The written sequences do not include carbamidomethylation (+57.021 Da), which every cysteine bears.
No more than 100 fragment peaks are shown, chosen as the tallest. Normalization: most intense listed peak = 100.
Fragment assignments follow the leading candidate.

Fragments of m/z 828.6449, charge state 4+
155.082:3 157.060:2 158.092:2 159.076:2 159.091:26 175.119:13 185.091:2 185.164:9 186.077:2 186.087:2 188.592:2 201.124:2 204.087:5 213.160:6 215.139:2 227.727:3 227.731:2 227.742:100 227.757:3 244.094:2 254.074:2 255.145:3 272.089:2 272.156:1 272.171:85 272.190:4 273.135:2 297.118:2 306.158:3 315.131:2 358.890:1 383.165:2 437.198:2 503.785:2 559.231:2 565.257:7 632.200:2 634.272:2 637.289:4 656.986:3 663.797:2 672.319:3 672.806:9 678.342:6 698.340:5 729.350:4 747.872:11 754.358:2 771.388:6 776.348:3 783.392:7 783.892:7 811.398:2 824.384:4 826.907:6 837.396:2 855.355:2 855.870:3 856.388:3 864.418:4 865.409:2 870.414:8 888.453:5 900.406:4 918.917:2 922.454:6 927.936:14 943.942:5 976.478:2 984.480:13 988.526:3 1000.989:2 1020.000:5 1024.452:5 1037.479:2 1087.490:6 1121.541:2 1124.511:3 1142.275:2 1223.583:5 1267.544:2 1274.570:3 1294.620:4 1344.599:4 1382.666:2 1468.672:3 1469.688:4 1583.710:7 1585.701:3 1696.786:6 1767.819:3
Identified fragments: 175.12 = y1, 272.17 = y2, 698.34 = y12(2+), 747.87 = y13(2+), 783.39 = y14(2+), 826.91 = y15(2+), 927.94 = y17(2+), 984.48 = y18(2+), 1020.00 = y19(2+), 213.16 = b2, 672.32 = b6, 771.39 = b7, 1087.49 = b10, 1344.60 = b12, 158.09 = y1-NH3, 255.15 = y2-NH3, 754.36 = b7-NH3, 185.16 = a2, 824.38 = precursor-NH3(4+), 159.08 = internal SA, 201.12 = internal VT, 244.09 = internal EN, 159.09 = imm. W, 783.89 = y14(2+) 13C
Possible sequences:
#1 LVTDENVSDNWAIDSSAVSDWNVGRPPDPR (prob. 0.90)
Monoisotopic mass: 3310.5491 Da
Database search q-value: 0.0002
Measured neutral mass: 3310.550 Da
Order taken from the database: L1-V2, T3-N6, S8-N10, D14-S15, S19-D28

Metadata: Proteins were digested with trypsin. For these spectra the fragmentation method was HCD.